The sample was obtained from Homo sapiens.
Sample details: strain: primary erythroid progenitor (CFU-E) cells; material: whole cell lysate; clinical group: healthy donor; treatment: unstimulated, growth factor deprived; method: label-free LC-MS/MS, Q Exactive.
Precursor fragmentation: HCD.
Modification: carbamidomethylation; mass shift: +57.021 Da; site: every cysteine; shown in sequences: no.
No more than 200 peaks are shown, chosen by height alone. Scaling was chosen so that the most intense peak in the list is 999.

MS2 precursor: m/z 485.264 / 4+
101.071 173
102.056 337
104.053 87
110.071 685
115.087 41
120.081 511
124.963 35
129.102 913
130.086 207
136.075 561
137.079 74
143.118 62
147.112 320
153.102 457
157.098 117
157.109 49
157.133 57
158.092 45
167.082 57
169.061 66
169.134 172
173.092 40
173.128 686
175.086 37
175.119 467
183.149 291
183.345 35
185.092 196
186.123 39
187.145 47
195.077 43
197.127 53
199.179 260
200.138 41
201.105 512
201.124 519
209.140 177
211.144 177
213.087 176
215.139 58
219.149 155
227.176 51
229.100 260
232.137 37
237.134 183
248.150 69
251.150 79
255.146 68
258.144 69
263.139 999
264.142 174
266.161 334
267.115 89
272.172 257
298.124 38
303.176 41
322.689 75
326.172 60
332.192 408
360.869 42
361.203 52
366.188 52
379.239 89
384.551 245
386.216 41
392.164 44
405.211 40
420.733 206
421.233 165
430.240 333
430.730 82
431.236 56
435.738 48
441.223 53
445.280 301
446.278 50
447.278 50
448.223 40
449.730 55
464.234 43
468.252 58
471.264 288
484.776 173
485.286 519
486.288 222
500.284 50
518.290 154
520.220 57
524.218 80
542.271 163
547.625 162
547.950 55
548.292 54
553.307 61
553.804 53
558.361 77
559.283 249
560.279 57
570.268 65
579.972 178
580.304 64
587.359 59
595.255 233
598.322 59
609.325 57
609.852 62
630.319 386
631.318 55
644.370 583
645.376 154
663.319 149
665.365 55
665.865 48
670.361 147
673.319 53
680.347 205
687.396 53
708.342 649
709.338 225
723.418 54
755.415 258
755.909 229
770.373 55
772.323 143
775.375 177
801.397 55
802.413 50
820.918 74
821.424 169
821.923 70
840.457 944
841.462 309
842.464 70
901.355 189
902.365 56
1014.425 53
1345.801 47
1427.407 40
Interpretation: ISPMYQLHKPLAEGTPR
Confidence: near certain, 99%
Elemental formula: C87H140N24O24S
Theoretical neutral mass: 1937.0193 Da
Explained intensity: 35%
Bonds covered: 12 of 16
From protein: DNA-binding protein Ikaros (IKZF1, Q13422)
Species: Homo sapiens
Observed mass: 1937.027 Da
Ions assigned:
175.119	y1
272.172	y2
430.240	y4
559.283	y5
630.319	y6
840.457	y8
420.733	y8 2+
553.307	y10 2+
609.852	y11 2+
755.415	y13 2+
547.625	y14 3+
579.972	y15 3+
201.124	b2
598.322	b10 2+
157.109	y1-H2O
158.092	y1-NH3
255.146	y2-NH3
665.365	y12-NH3 2+
173.128	a2
392.164	int. PMY
405.211	int. YQL
520.220	int. PMYQ
542.271	int. YQLH
101.071	immonium Q
102.056	immonium E
104.053	immonium M
110.071	immonium H
136.075	immonium Y
137.079	immonium Y M+1
421.233	y8 2+ M+1
553.804	y10 2+ M+1
580.304	y15 3+ M+1
631.318	y6 M+1
665.865	y12-NH3 2+ M+1
755.909	y13 2+ M+1
841.462	y8 M+1
842.464	y8 M+2